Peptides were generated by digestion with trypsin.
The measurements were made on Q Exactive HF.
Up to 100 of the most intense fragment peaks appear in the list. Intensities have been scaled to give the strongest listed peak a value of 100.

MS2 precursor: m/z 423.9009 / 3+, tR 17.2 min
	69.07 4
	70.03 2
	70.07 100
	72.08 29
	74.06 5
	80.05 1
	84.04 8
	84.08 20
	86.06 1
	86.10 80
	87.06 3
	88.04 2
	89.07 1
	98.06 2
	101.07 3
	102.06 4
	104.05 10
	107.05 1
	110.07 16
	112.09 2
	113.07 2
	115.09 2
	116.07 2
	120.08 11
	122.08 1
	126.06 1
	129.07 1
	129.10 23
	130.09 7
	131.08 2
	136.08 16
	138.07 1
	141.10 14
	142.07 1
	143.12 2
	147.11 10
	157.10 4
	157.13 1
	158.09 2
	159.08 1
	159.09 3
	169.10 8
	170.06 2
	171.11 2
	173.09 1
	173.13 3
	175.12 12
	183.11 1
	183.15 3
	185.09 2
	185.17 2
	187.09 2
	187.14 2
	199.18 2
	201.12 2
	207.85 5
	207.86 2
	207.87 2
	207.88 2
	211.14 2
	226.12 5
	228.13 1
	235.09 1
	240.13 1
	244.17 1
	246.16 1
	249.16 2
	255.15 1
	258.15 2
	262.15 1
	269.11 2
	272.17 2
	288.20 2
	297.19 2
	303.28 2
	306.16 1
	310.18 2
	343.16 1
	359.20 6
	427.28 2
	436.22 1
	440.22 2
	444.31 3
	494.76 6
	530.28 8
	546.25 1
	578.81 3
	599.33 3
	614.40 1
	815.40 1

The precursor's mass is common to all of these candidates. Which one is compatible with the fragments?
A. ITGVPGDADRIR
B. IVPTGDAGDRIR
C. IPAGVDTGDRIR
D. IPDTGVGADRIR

Answer: C

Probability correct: 99%
Assignments:
m/z 70.07: P immonium
m/z 72.08: V immonium
m/z 74.06: T immonium
m/z 86.10: L/I immonium
m/z 88.04: D immonium
m/z 101.07: internal AG-CO
m/z 112.09: R-NH3 immonium
m/z 129.07: internal AG
m/z 129.10: internal GV-CO
m/z 131.08: internal TG-CO
m/z 141.10: internal PA-CO
m/z 157.10: internal GV
m/z 158.09: y1-NH3
m/z 159.08: internal TG
m/z 169.10: internal PA
m/z 175.12: y1
m/z 183.15: a2
m/z 211.14: b2
m/z 226.12: internal PAG
m/z 228.13: internal AGV
m/z 288.20: y2
m/z 343.16: internal AGVD
m/z 359.20: y6++
m/z 427.28: y3-NH3
m/z 440.22: internal PAGVD
m/z 444.31: y3
m/z 494.76: y9++
m/z 530.28: y10++
m/z 578.81: y11++
m/z 599.33: y5-NH3
m/z 815.40: y7-NH3